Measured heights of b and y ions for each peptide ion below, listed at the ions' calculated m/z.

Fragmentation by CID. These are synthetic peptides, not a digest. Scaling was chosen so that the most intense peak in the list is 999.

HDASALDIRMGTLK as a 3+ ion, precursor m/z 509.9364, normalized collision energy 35
147.113 11 y1
181.126 6 y3++
253.093 47 b2
260.197 17 y2
275.157 5 y5++
298.145 14 b6++
324.130 17 b3
353.207 12 y6++
361.245 11 y3
409.749 999 y7++
411.162 42 b4
412.201 13 b8++
418.266 16 y4
467.263 16 y8++
482.199 98 b5
490.251 42 b9++
523.805 15 y9++
549.307 24 y5
555.772 13 b10++
559.324 35 y10++
584.282 7 b11++
595.283 25 b6
602.840 30 y11++
634.806 74 b12++
638.358 138 y12++
691.348 111 b13++
695.872 215 y13++
705.408 11 y6
710.310 330 b7
818.492 7 y7
823.394 6 b8
933.519 3 y8
1046.603 2 y9
1204.672 1 y11
1268.605 1 b12

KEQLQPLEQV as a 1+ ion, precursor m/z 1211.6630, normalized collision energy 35
375.187 13 y3
386.203 18 b3
488.271 4 y4
499.287 65 b4
585.324 498 y5
627.346 560 b5
713.383 140 y6
724.399 38 b6
826.467 33 y7
837.483 362 b7
954.525 62 y8
966.525 999 b8
1083.568 66 y9
1094.584 893 b9

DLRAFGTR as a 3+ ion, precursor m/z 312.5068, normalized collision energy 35
88.063 1 y1++
138.587 5 y2++
229.118 136 b2
276.150 56 y5++
276.167 56 y2
302.166 107 b5++
333.188 480 y3
354.201 999 y6++
381.201 4 b7++
385.219 42 b3
410.743 37 y7++
456.257 52 b4
480.257 23 y4
551.294 9 y5
603.325 9 b5
660.346 1 b6

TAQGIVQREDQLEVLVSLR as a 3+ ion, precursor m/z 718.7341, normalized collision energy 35
288.203 124 y2
294.197 3 y5++
301.151 31 b3
343.732 14 y6++
358.172 31 b4
375.235 407 y3
408.253 9 y7++
427.746 9 b8++
464.795 17 y8++
471.256 71 b5
474.303 734 y4
492.267 25 b9++
528.824 39 y9++
549.781 46 b10++
570.325 59 b6
587.388 636 y5
613.810 238 b11++
650.859 10 y11++
670.352 410 b12++
686.456 542 y6
698.383 69 b7
728.910 66 y12++
734.873 491 b13++
784.407 999 b14++
792.939 252 y13++
815.499 393 y7
840.949 887 b15++
842.473 763 y14++
854.484 20 b8
890.484 588 b16++
899.015 143 y15++
927.526 717 y16++
928.583 373 y8
983.527 72 b9
991.555 295 y17++
1027.074 2 y18++
1056.641 54 y9
1098.554 56 b10
1171.668 18 y10
1226.612 31 b11
1300.711 6 y11
1339.696 18 b12
1456.812 1 y12
1468.739 6 b13
1567.807 2 b14
1680.891 1 b15

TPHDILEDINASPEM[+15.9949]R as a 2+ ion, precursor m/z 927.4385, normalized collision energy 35
322.154 3 y2
336.167 2 b3
451.194 16 b4
451.197 16 y3
461.219 3 b8++
467.227 4 y8++
548.250 77 y4
564.278 18 b5
589.261 3 y10++
610.301 7 b11++
635.282 89 y5
677.362 15 b6
702.344 4 b13++
702.345 4 y12++
706.319 28 y6
806.404 39 b7
820.362 138 y7
828.388 999 y14++
840.383 6 b15++
921.431 3 b8
933.446 20 y8
1034.515 34 b9
1048.473 39 y9
1148.558 23 b10
1177.515 48 y10
1219.595 39 b11
1290.599 61 y11
1306.627 64 b12
1403.680 26 b13
1403.683 26 y12
1518.710 25 y13
1532.723 5 b14
1655.769 3 y14
1679.758 17 b15

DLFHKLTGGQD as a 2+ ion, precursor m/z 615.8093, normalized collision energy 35
229.118 104 b2
262.103 43 y2
319.125 34 y3
321.174 8 b5++
376.146 134 y4
376.187 134 b3
428.220 373 y8++
428.240 373 b7++
456.751 17 b8++
477.194 181 y5
485.261 122 b9++
501.754 999 y9++
513.246 241 b4
549.291 309 b10++
558.296 492 y10++
590.278 155 y6
641.341 159 b5
718.373 589 y7
754.425 261 b6
855.432 956 y8
855.472 956 b7
912.494 130 b8
969.515 102 b9
1002.500 169 y9
1097.574 6 b10
1115.584 1 y10

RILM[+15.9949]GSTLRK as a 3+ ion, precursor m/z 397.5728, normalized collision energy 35
147.113 63 y1
152.111 2 y2++
192.142 12 b3++
208.653 25 y3++
259.176 139 y4++
265.660 474 b4++
270.192 166 b2
294.170 112 b5++
303.214 224 y2
331.203 173 y6++
337.686 85 b6++
383.277 999 b3
388.210 96 b7++
404.721 44 y7++
416.298 276 y3
444.752 9 b8++
461.263 39 y8++
517.346 621 y4
522.803 293 b9++
530.312 242 b4
587.333 224 b5
604.378 210 y5
661.399 307 y6
674.365 46 b6
775.413 14 b7
808.435 11 y7
888.497 3 b8
921.519 5 y8

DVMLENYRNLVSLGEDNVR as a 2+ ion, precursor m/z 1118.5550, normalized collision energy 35
346.143 7 b3
388.230 224 y3
459.227 9 b4
503.257 104 y4
551.299 2 y10++
568.264 2 b9++
588.270 18 b5
608.320 6 y11++
624.806 8 b10++
632.300 20 y5
674.340 6 b11++
686.371 20 y12++
689.321 95 y6
702.313 10 b6
767.902 22 y13++
774.398 10 b13++
802.405 52 y7
824.924 132 y14++
865.376 48 b7
867.430 10 b15++
889.437 235 y8
889.445 235 y15++
924.943 8 b16++
945.987 27 y16++
988.506 101 y9
1011.507 54 y17++
1021.477 58 b8
1061.042 999 y18++
1101.590 275 y10
1135.520 32 b9
1215.633 100 y11
1248.604 39 b10
1347.673 118 b11
1371.734 12 y12
1434.705 40 b12
1534.797 5 y13
1547.789 41 b13
1604.810 14 b14
1733.853 96 b15
1777.883 1 y15
1848.880 208 b16
1962.923 11 b17

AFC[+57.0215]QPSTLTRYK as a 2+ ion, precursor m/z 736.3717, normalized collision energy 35
219.113 15 b2
310.176 14 y2
379.143 115 b3
391.232 4 y6++
466.277 35 y3
483.274 21 y8++
507.202 39 b4
547.304 10 y9++
567.325 82 y4
581.787 10 b10++
604.255 11 b5
627.319 311 y10++
663.319 24 b11++
680.409 65 y5
691.287 33 b6
700.853 84 y11++
781.457 48 y6
792.334 9 b7
868.489 59 y7
905.419 13 b8
965.541 999 y8
1006.466 7 b9
1093.600 133 y9
1162.567 47 b10
1253.631 48 y10
1325.631 38 b11

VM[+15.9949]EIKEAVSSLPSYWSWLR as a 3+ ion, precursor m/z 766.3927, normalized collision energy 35
247.111 8 b2
288.203 15 y2
309.170 1 b5++
373.691 1 b6++
374.200 1 y5++
376.154 11 b3
409.210 8 b7++
455.732 4 y6++
458.744 28 b8++
474.282 64 y3
489.238 43 b4
499.248 2 y7++
502.260 26 b9++
545.776 83 b10++
547.775 559 y8++
561.314 85 y4
602.318 257 b11++
604.317 42 y9++
617.333 11 b5
647.833 16 y10++
650.844 15 b12++
691.349 28 y11++
694.361 28 b13++
746.375 24 b6
747.394 169 y5
775.892 8 b14++
776.401 13 y13++
817.412 17 b7
868.932 63 b15++
904.970 20 y15++
910.457 58 y6
912.448 100 b16++
916.481 40 b8
961.512 13 y16++
997.489 48 y7
1003.513 24 b9
1026.033 29 y17++
1062.030 55 b18++
1090.545 36 b10
1094.542 999 y8
1099.551 4 y18++
1203.629 162 b11
1207.626 16 y9
1294.658 7 y10
1381.690 6 y11
1387.714 1 b13

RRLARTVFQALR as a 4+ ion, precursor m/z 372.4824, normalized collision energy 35
142.769 137 b3+++
157.108 237 b2++
175.119 686 y1
180.124 21 y3++
213.650 56 b3++
218.482 138 b5+++
244.153 53 y4++
249.169 28 b4++
252.165 215 b6+++
285.187 122 b7+++
288.203 538 y2
313.210 79 b2
327.220 190 b5++
330.866 45 y8+++
359.240 999 y3
367.221 25 y6++
376.896 491 b9+++
392.240 94 y10+++
426.294 70 b3
427.278 123 b7++
438.270 151 b11+++
444.274 604 y11+++
487.299 557 y4
495.796 36 y8++
497.331 32 b4
500.812 884 b8++
531.314 142 y9++
564.841 399 b9++
587.856 378 y10++
600.360 669 b10++
634.367 197 y5
656.902 17 b11++
665.907 9 y11++
733.436 93 y6
834.483 24 y7
1000.616 3 b8

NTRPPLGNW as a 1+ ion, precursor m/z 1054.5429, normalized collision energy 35
319.140 4 y2
372.199 141 b3
376.162 1 y3
469.252 8 b4
489.246 1 y4
566.305 5 b5
586.298 40 y5
679.389 36 b6
683.351 999 y6
736.410 33 b7
839.452 80 y7
850.453 168 b8
940.500 58 y8

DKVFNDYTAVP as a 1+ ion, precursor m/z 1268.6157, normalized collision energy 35
490.266 4 b4
550.287 1 y5
604.309 5 b5
719.336 19 b6
779.357 1 y7
882.399 19 b7
926.425 2 y8
983.447 26 b8
1025.494 1 y9
1054.484 91 b9
1153.552 999 b10
1153.589 999 y10